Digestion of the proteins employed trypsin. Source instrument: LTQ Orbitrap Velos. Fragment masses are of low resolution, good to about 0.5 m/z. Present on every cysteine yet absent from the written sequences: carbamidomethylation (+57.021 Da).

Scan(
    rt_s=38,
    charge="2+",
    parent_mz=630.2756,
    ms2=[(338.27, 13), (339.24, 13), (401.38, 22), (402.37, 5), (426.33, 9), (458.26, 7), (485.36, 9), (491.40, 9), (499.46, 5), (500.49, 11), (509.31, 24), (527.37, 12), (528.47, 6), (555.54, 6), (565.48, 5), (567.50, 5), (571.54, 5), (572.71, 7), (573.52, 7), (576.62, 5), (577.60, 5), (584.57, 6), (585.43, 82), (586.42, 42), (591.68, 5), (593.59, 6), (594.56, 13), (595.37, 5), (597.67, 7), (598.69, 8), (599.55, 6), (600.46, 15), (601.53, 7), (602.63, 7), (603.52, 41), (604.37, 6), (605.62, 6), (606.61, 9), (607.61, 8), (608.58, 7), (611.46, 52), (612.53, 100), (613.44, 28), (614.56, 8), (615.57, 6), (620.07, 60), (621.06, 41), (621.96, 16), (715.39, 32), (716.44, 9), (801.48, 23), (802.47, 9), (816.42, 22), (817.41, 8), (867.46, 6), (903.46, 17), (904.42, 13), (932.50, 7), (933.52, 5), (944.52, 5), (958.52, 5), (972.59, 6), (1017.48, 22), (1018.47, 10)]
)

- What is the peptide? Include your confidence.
  EINSTDDFYR
Confidence in the match: near certain, 99%
Could also be: nothing close

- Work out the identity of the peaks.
  338.27  y2
339.24  b3-H2O
426.33  b4-H2O
485.36  y3
509.31  y8++
527.37  b5-H2O
528.47  b5-H2O 13C
600.46  y4
601.53  y4 13C
715.39  y5
716.44  y5 13C
816.42  y6
817.41  y6 13C
903.46  y7
1017.48  y8
1018.47  y8 13C

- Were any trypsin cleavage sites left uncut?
  No.

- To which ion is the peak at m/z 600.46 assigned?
  At m/z 600.46 the ion is y4, which denotes the last 4 residues (DFYR), charge 1+.